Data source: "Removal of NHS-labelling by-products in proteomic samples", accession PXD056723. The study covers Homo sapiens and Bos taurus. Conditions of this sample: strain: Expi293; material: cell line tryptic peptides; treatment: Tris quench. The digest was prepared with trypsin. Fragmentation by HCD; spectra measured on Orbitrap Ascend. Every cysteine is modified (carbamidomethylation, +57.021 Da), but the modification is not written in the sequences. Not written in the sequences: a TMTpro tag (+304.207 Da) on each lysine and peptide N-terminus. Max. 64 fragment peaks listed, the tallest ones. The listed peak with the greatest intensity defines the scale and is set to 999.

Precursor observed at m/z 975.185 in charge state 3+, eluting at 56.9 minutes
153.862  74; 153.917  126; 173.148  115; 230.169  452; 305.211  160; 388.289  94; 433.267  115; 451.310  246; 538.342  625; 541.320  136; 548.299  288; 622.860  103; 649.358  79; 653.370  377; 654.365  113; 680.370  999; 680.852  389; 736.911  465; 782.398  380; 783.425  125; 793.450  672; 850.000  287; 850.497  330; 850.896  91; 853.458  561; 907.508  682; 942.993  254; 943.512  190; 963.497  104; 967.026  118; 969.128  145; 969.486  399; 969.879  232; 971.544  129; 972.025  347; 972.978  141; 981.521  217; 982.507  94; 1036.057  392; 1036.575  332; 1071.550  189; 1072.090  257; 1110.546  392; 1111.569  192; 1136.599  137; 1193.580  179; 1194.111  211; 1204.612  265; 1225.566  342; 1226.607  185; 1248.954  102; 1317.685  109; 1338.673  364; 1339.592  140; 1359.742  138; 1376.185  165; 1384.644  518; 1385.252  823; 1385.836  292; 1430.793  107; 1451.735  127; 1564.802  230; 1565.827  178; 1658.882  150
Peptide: QDTKYDLILDEQAEDSK 99%
Modifications: only the fixed ones
Molecular formula: C109[13C]21H210N24[15N]6O44
Protein: Peptidyl-prolyl cis-trans isomerase-like 4 (PPIL4, Q8WUA2)
Location: 359-375
Protein's organism: Homo sapiens
Precursor neutral mass: 2922.533 Da
Order not fixed by the main ion series: A13-E14
Annotated peaks: {"y1": 451.310, "y2": 538.342, "y3": 653.370, "y5": 853.458, "y6": 981.521, "y7": 1110.546, "y8": 1225.566, "y9": 1338.673, "y10": 1451.735, "y11": 1564.802, "b1": 433.267, "b2": 548.299, "b3": 649.358, "b4^2+": 541.320, "b5^2+": 622.860, "b6": 1359.742, "b6^2+": 680.370, "b7^2+": 736.911, "b8^2+": 793.450, "b9^2+": 850.000, "b10^2+": 907.508, "b11^2+": 972.025, "b12^2+": 1036.057, "y6-18": 963.497, "whole tag": 305.211, "b9^2+ 13C": 850.497}